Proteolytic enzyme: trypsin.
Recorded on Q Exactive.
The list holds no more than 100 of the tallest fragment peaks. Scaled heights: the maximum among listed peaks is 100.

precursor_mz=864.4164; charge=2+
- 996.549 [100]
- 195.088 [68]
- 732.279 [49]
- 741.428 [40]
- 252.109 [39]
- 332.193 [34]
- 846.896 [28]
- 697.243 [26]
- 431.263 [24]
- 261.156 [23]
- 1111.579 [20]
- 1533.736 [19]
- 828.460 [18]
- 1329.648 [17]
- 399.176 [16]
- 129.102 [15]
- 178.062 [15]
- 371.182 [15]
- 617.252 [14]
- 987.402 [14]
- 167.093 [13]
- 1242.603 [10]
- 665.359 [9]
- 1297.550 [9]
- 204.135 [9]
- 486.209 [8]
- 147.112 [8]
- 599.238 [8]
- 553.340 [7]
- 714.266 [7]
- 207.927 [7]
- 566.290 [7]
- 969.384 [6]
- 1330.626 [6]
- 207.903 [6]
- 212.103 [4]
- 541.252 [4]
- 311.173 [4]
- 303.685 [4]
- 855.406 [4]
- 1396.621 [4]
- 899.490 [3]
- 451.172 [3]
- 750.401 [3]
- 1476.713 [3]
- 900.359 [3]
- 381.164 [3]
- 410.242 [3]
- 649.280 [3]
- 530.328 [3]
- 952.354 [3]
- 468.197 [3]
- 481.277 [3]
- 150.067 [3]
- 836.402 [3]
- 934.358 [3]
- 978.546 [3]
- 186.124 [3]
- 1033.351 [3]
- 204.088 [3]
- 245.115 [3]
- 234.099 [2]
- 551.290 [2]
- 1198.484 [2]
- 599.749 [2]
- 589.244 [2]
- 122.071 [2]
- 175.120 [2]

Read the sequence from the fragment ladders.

For precursor m/z 864.4164 and charge 2+: neutral mass 1726.818 Da.

Reading the y ions from the C-terminus, with water plus a proton (19.018) as the start:
y1 147.112: +128.094 = K
y2 204.135: +57.023 = G
y3 261.156: +57.021 = G
y4 332.193: +71.037 = A
y5 431.263: +99.070 = V
y6 530.328: +99.065 = V
y8 741.428: +211.100 = perhaps N + P (order unknown)
y9 828.460: +87.032 = S
y10 899.490: +71.030 = A
y11 996.549: +97.059 = P
y12 1111.579: +115.030 = D
y13 1242.603: +131.024 = M
y14 1329.648: +87.045 = S
y15 1476.713: +147.065 = F
y16 1533.736: +57.023 = G
Final y -> MH+: 194.09 = perhaps G + H, or P + P (order unknown)

b ladder (N-terminus first), start = proton (1.007):
b2 195.088: +194.081 = perhaps G + H (order unknown)
b3 252.109: +57.021 = G
b4 399.176: +147.067 = F
b5 486.209: +87.033 = S
b6 617.252: +131.043 = M
b7 732.279: +115.027 = D
b9 900.359: +168.080 = perhaps A + P (order unknown)
b10 987.402: +87.043 = S
b12 1198.484: +211.082 = perhaps N + P (order unknown)
b13 1297.550: +99.066 = V
b14 1396.621: +99.071 = V

Combined: <gap 194.081>GFSMDPAS<gap 211.082>VVAGGK. These steps give only the mass of each gap.

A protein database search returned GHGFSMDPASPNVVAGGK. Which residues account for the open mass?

194.081 = GH (calculated 194.080)
211.082 = PN (calculated 211.096)
The whole peptide comes to 1726.810 Da, against 1726.818 measured.

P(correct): 99%
Ions assigned: y11 at 996.549; b2 at 195.088; b7 at 732.279; y8 at 741.428; b3 at 252.109; y4 at 332.193; y5 at 431.263; y3 at 261.156; y12 at 1111.579; y16 at 1533.736; y9 at 828.460; y14 at 1329.648; b4 at 399.176; y1-H2O at 129.102; a4 at 371.182; b6 at 617.252; b10 at 987.402; a2 at 167.093; y13 at 1242.603; b13 at 1297.550; y2 at 204.135; b5 at 486.209; y1 at 147.112; b6-H2O at 599.238; b7-H2O at 714.266; internal PASPNV at 566.290; b10-H2O at 969.384; internal PN at 212.103; internal PNV at 311.173; precursor-H2O++ at 855.406; b14 at 1396.621; y10 at 899.490; y15 at 1476.713; b9 at 900.359; b4-H2O at 381.164; internal PNVV at 410.242; b13++ at 649.280; y6 at 530.328; b5-H2O at 468.197; internal PNVVA at 481.277; y11-H2O at 978.546; y2-H2O at 186.124; b3-H2O at 234.099; b12 at 1198.484; b12++ at 599.749